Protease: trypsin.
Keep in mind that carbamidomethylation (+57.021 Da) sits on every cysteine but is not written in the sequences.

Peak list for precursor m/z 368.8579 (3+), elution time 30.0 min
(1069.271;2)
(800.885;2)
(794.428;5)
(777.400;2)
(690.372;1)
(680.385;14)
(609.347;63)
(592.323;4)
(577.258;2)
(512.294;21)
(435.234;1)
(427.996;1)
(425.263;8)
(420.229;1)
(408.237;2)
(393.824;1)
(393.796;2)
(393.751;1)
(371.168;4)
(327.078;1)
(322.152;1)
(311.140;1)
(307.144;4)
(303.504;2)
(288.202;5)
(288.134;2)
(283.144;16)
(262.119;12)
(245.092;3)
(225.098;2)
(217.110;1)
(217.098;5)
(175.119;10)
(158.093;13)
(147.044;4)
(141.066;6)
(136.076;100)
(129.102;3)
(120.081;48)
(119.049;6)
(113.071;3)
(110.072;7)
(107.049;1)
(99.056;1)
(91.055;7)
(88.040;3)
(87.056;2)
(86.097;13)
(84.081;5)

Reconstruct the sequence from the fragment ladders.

The neutral mass is 1103.552 Da for the 3+ precursor at m/z 368.8579.

Here is the y series, read from the C-terminus and starting from water plus a proton (19.018):
y1 175.119: +156.101 = R
y2 288.202: +113.083 = L/I
y3 425.263: +137.061 = H
y4 512.294: +87.031 = S
y5 609.347: +97.053 = P
y6 680.385: +71.038 = A
y7 794.428: +114.043 = N
Spacing between the final y ion and MH+: 310.13 = tentatively F + Y, order unknown

The steps fix (310.13 Da)NAPSHLR, where a mass stands for residues that they leave open. L = Leu or Ile.

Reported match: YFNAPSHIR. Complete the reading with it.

YF accounts for the 310.13 gap (calc. 310.132).
Whole peptide: calculated 1103.551 Da, measured 1103.552.

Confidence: very high
Peak annotations:
y1 175.119
y2 288.202
y3 425.263
y4 512.294
y5 609.347
y6 680.385
y7 794.428
b2 311.140
y1-NH3 158.093
y3-NH3 408.237
y5-NH3 592.323
y7-NH3 777.400
a2 283.144
SH internal 225.098
FN internal 262.119
PSH internal 322.152
PSHI internal 435.234
imm. L/I 86.097
imm. N 87.056
imm. H 110.072
imm. F 120.081
imm. Y 136.076